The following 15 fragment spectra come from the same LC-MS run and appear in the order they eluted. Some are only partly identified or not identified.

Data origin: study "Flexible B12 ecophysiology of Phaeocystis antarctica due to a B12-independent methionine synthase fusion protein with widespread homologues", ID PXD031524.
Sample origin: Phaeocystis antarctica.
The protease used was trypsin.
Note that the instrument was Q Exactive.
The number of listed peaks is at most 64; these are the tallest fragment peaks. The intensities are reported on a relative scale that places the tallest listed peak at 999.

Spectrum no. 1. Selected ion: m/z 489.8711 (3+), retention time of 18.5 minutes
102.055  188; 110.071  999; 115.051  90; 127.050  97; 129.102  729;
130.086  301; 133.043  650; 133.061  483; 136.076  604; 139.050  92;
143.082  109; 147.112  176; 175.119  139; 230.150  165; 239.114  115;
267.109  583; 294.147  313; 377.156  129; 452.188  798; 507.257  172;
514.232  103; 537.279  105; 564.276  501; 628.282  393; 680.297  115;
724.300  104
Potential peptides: {"HEQGIDC[Carbamidomethyl]GGGYM[Oxidation]K": "near certain, 99%"}
Explained peaks: imm. H 110.071 | b4 452.188 | y1-H2O 129.102 | imm. C(cam) 133.043 | imm. Y 136.076 | b2 267.109 | y6-CH4SO 564.276 | y2 294.147 | y1-NH3 130.086 | imm. E 102.055 | y1 147.112 | y5-CH4SO 507.257 | y2-CH4SO 230.150 | b3-H2O 377.156 | a2 239.114 | b6 680.297 | y4 514.232 | int GG 115.051

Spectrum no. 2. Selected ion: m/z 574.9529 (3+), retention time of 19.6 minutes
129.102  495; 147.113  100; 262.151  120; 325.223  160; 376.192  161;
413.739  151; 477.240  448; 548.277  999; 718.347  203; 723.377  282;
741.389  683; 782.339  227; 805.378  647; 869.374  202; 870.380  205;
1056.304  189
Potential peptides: {"YNGVEIELPPFEMGK": "toss-up, 60%", "none of these": "toss-up, 40%"}
Explained peaks: b7 805.378 | y1-H2O 129.102 | y13²⁺ 723.377 | y1 147.113

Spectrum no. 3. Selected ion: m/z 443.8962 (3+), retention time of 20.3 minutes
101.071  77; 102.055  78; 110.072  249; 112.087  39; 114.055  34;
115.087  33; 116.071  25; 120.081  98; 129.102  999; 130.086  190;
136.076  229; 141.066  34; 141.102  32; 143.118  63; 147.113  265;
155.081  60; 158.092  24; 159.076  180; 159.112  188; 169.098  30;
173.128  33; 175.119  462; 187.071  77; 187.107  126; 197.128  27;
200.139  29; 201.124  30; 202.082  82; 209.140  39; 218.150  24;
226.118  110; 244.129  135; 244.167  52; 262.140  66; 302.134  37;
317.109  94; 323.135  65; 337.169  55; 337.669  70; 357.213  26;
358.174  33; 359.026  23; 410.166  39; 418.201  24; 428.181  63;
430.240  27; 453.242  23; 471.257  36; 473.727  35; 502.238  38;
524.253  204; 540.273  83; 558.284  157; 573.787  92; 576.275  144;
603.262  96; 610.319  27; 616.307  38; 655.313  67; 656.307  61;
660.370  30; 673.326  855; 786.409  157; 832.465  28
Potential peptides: {"VSNDKLPGTQDR": "near certain, 99%"}
Explained peaks: y6 673.326 | y1 175.119 | a2 159.112 | y7 786.409 | y5 576.275 | b2 187.107 | int SND 317.109 | imm. Q 101.071 | y6-H2O 655.313 | y6-NH3 656.307 | y6²⁺ 337.169 | imm. R-NH3 112.087 | int NDKL 471.257 | int NDK 358.174 | b2-H2O 169.098 | int DKL 357.213 | y3 418.201 | y1-NH3 158.092

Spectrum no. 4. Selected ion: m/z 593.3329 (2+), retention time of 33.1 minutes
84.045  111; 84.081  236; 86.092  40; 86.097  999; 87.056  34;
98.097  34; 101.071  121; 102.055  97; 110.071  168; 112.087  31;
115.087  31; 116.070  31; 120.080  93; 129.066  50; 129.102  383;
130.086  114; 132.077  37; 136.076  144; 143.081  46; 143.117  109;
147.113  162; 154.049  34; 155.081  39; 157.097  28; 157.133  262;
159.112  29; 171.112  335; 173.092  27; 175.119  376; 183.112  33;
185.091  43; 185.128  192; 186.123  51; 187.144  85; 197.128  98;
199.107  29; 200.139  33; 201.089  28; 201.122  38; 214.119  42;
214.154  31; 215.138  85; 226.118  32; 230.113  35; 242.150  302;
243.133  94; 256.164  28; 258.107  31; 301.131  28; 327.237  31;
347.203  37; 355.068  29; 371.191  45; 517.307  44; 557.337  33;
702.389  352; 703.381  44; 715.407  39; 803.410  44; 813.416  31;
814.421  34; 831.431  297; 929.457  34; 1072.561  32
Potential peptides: {"LGAIEGQAVTAR": "near certain, 99%"}
Explained peaks: imm. L/I 86.097 | y1 175.119 | y7 702.389 | b2 171.112 | b3 242.150 | y8 831.431 | int AI-CO 157.133 | int AI 185.128 | imm. Q 101.071 | imm. E-H2O 84.045 | a2 143.117 | imm. E 102.055 | int IE 243.133 | int IE-CO 215.138 | int GA 129.066 | int GAIE 371.191 | y5 517.307 | int TA-H2O 155.081 | int VT 201.122 | y3 347.203 | int VT-H2O 183.112 | y8-H2O 813.416 | a3 214.154 | imm. R-NH3 112.087 | int TA 173.092

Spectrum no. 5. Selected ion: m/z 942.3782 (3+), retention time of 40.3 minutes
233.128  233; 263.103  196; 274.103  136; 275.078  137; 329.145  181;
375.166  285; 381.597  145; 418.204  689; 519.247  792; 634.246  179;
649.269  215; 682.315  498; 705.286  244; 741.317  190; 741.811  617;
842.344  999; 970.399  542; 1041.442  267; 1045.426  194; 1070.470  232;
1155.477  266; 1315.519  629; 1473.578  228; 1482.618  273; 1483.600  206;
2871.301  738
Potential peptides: {"FDNQEAPYNSADGTC[Carbamidomethyl]NAQC[Carbamidomethyl]YTGADR": "near certain, 99%"}
Explained peaks: y7 842.344 | y5 519.247 | y4 418.204 | y11 1315.519 | y8 970.399 | y6 682.315 | int PYN 375.166 | y9 1041.442 | y10 1155.477 | b6 705.286 | y13 1473.578 | y11-H2O²⁺ 649.269 | b2 263.103 | int QEA 329.145 | b5 634.246 | int C[Carbamidomethyl]N 275.078 | int SAD 274.103

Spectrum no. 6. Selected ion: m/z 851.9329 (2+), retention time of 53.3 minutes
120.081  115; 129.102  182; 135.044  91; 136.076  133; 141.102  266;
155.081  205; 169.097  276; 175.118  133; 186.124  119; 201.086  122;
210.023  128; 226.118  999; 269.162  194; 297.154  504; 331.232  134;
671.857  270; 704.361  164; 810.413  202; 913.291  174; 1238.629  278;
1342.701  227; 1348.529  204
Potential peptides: {"APGAPAGGGGSIGFM[Oxidation]QALK": "very likely, 90%"}
Explained peaks: b3 226.118 | b4 297.154 | y13 1238.629 | b2 169.097 | a2 141.102 | y15-CH4SO 1342.701 | int PG 155.081 | y7 810.413 | y1-H2O 129.102 | y3 331.232 | imm. F 120.081

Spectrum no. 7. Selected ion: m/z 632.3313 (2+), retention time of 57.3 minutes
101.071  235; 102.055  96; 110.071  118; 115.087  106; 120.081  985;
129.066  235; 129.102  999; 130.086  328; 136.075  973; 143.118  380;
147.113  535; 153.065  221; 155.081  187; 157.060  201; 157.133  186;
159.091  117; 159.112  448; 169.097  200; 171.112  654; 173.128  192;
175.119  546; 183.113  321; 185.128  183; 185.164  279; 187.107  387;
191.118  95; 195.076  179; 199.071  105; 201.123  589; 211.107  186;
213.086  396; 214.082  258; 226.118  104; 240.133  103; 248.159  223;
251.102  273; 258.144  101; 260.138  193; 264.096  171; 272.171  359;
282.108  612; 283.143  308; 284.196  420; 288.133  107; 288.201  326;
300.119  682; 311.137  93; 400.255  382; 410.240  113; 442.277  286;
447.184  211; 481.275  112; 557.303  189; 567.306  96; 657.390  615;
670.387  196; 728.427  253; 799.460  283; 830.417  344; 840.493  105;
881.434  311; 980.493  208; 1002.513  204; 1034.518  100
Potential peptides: {"[Acetyl]-STSFAAPAGLATK": "very likely, 90%"}
Explained peaks: y1-H2O 129.102 | imm. F 120.081 | b3-H2O 300.119 | y7 657.390 | y1 147.113 | b2-H2O 213.086 | y1-NH3 130.086 | y9 799.460 | y8 728.427 | y2 248.159 | b4-H2O 447.184 | int PAGLA 410.240 | int PAG 226.118 | int AAP 240.133 | a1 102.055

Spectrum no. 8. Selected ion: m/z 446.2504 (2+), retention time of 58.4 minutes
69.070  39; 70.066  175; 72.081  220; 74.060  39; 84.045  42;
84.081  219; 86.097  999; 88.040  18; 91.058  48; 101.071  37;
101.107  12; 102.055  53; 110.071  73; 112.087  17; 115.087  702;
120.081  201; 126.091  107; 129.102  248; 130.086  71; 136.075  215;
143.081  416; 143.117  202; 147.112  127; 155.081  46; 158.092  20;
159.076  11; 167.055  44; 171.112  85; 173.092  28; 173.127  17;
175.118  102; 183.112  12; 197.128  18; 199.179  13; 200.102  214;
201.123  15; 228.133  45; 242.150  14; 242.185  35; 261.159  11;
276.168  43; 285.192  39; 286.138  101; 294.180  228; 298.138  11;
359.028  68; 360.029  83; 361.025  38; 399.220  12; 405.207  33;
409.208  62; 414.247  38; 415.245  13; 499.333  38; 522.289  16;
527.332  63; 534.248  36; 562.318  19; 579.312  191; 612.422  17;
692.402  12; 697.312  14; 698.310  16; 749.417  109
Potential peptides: {"AAGLGLDFK": "near certain, 99%"}
Explained peaks: imm. L/I 86.097 | a2 115.087 | b2 143.081 | y1-H2O 129.102 | y2 294.180 | imm. K-NH3 84.081 | b3 200.102 | int GL-CO 143.117 | imm. F 120.081 | y5 579.312 | y1 147.112 | y7 749.417 | int GLD 286.138 | int GL 171.112 | y1-NH3 130.086 | y3 409.208 | int GLG 228.133 | y2-H2O 276.168 | imm. D 88.040 | y4 522.289 | int AGL 242.150 | imm. K 101.107 | int LGLD 399.220 | y6 692.402

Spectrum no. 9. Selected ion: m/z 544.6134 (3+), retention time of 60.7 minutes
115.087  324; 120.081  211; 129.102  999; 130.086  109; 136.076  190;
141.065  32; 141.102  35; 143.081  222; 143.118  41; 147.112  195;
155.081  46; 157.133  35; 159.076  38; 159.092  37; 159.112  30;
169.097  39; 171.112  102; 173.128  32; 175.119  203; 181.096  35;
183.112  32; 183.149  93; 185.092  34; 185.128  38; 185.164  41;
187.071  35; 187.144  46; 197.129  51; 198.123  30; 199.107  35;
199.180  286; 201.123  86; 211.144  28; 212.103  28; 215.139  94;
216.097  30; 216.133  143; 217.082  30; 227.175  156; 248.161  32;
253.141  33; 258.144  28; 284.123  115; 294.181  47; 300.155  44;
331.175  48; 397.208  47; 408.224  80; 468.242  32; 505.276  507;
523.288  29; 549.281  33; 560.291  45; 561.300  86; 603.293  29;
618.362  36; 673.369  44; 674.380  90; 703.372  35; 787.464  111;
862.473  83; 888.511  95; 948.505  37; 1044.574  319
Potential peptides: {"AADDSKPSLELPGGFK": "very likely, 90%"}
Explained peaks: y1-H2O 129.102 | y5 505.276 | a2 115.087 | y10 1044.574 | b2 143.081 | imm. F 120.081 | y1 147.112 | y1-NH3 130.086 | y4 408.224 | int ELPG 397.208 | y2 294.181 | y6 618.362 | y5²⁺ 253.141 | int PGG 212.103

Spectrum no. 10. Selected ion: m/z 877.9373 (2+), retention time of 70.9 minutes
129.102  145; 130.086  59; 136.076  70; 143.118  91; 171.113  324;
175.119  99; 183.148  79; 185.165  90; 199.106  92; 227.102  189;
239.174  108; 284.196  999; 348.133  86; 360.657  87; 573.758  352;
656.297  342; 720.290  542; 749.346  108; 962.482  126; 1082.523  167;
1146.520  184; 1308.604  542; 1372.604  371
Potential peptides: {"GILVPEPLTDPEDM[Oxidation]GR": "very likely, 90%"}
Explained peaks: b3 284.196 | y12-CH4SO 1308.604 | y12 1372.604 | y10²⁺ 573.758 | y6-CH4SO 656.297 | b2 171.113 | int PE 227.102 | y10 1146.520 | y1 175.119 | int PE-CO 199.106 | a2 143.118

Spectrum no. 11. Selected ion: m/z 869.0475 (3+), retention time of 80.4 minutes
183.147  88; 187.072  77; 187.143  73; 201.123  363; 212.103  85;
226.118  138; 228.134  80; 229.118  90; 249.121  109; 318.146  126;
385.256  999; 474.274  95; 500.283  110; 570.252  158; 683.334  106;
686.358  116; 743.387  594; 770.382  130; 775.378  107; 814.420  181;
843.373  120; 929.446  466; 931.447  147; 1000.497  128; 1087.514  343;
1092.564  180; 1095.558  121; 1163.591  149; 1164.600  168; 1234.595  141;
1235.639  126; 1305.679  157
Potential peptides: {"DLPGANTEIC[Carbamidomethyl]NGEM[Oxidation]SADAGWDPLR": "very likely, 90%"}
Explained peaks: y3 385.256 | y6 743.387 | y8 929.446 | a2 201.123 | y10 1087.514 | y7 814.420 | int PGANTE 570.252 | int PGA 226.118 | y9 1000.497 | y5 686.358 | y4 500.283 | b2 229.118 | int GE 187.072

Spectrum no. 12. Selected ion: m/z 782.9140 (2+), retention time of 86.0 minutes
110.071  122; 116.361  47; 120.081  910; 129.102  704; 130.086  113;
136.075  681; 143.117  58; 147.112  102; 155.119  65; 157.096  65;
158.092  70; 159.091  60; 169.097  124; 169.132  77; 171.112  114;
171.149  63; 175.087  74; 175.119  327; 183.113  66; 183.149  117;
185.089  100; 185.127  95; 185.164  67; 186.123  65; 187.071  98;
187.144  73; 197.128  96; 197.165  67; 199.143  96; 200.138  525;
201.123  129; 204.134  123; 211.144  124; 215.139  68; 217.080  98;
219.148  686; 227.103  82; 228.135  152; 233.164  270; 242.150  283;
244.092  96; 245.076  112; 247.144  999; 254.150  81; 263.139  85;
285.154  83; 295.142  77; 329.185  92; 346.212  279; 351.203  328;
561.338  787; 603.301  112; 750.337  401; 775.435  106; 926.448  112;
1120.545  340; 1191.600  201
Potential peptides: {"FVVVGC[Carbamidomethyl]QDVPIFGK": "near certain, 99%"}
Explained peaks: b2 247.144 | imm. F 120.081 | y5 561.338 | y1-H2O 129.102 | a2 219.148 | y10 1120.545 | y3 351.203 | b3 346.212 | int PI 211.144 | y2 204.134 | int PI-CO 183.149 | y1-NH3 130.086 | y7 775.435 | y1 147.112 | int VP 197.128 | int QD 244.092 | int VV 199.143 | int VP-CO 169.132 | int VG 157.096 | y2-H2O 186.123 | int VV-CO 171.149

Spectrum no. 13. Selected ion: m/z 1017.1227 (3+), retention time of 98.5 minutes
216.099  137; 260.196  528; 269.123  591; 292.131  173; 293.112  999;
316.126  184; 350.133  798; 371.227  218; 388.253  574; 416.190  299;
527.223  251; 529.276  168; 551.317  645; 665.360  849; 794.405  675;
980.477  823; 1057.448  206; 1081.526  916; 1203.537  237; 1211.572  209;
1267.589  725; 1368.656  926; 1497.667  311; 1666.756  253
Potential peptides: {"ADYEPGNFLGSSQWETGETWENYQLK": "very likely, 90%"}
Explained peaks: int YE 293.112 | y8 1081.526 | y5 665.360 | y7 980.477 | b3 350.133 | y10 1267.589 | y6 794.405 | y4 551.317 | int PGN 269.123 | y3 388.253 | y2 260.196 | y12 1497.667 | int PGNF 416.190 | y3-NH3 371.227 | int WE 316.126 | int YQ 292.131 | int PGNFL 529.276 | int SQ 216.099

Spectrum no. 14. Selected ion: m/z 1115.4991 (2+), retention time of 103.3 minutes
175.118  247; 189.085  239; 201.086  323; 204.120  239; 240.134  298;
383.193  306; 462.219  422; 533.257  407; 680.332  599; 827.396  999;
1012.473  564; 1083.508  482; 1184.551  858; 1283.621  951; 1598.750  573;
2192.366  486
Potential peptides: {"DTSEAGAWEVTAGQFFADAEK": "very likely, 90%"}
Explained peaks: y7 827.396 | y12 1283.621 | y11 1184.551 | y6 680.332 | y14 1598.750 | y9 1012.473 | y10 1083.508 | y4 462.219 | y5 533.257 | int EA 201.086 | a2 189.085

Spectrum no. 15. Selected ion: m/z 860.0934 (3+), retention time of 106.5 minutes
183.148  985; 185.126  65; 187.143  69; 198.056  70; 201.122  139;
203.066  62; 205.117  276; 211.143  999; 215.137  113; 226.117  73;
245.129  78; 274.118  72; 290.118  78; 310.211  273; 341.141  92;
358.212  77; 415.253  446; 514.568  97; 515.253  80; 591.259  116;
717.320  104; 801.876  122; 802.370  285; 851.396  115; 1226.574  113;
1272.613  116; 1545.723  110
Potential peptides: {"AAM[Oxidation]MGITGM[Oxidation]ITHNALGVDSLFPIVS": "toss-up, 45%", "AAMM[Oxidation]GITGM[Oxidation]ITHNALGVDSLFPIVS": "long shot, 35%", "none of these": "long shot, 20%"}
Positional isomers that this scan does not fully resolve.
Explained peaks (first sequence): y4 415.253 | y2 205.117 | int PIV 310.211 | b16²⁺ 801.876 | b6 591.259 | b17²⁺ 851.396 | b15 1545.723 | b3 290.118 | int LFP 358.212 | b3-CH4SO 226.117